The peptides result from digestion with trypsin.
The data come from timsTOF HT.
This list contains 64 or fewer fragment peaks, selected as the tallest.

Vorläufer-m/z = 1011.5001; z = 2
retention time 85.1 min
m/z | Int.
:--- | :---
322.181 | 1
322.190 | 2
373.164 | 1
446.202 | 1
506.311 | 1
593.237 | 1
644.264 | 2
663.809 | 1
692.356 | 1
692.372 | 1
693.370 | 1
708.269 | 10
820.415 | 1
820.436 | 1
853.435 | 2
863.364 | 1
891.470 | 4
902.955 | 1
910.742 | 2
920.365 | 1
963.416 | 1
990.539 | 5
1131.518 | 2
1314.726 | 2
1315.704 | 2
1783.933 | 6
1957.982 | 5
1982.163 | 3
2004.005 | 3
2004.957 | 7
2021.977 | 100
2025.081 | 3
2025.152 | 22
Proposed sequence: M[Oxidation]SVGMADPNLVAQGEALFR
Assignment confidence: 0.50
Next best: MSVGM[Oxidation]ADPNLVAQGEALFR 0.40
Observed mass: 2020.986 Da
Peaks accounted for under the best match: 322.190 y2, 506.311 y4, 593.237 b6, 692.372 y6, 708.269 b7, 820.436 y7, 891.470 y8, 990.539 y9, 1131.518 b11, 1314.726 y12, 2021.977 p